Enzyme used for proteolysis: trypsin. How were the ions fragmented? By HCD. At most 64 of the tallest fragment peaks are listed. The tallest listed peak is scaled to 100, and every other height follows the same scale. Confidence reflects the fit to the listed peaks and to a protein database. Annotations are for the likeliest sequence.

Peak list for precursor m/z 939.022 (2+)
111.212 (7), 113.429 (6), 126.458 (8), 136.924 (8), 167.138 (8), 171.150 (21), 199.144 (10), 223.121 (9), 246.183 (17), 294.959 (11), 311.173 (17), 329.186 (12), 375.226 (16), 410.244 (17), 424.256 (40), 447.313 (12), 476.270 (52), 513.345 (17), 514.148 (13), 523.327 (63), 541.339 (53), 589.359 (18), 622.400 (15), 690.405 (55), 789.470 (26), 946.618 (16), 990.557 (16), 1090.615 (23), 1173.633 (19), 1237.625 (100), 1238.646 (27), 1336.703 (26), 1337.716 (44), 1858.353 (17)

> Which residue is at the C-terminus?
Lysine, K.

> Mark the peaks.
y2 246.183, y3 375.226, y4 476.270, y5 589.359, y6 690.405, y7 789.470, y10 1090.615, y11 1237.625, y12 1336.703, b2 199.144, b6 541.339, y11-CH4SO 1173.633, b5-H2O 410.244, b6-H2O 523.327, b7-H2O 622.400, a2 171.150

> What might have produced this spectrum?
VVAGTLVM[+15.9949]TEAVTLTEVK (99%)

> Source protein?
Armadillo repeat-containing X-linked protein 4 (ARMCX4, Q5H9R4), residues 119 to 136.

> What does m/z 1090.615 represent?
m/z 1090.615 is y10: the last 10 residues (TEAVTLTEVK), charge 1+.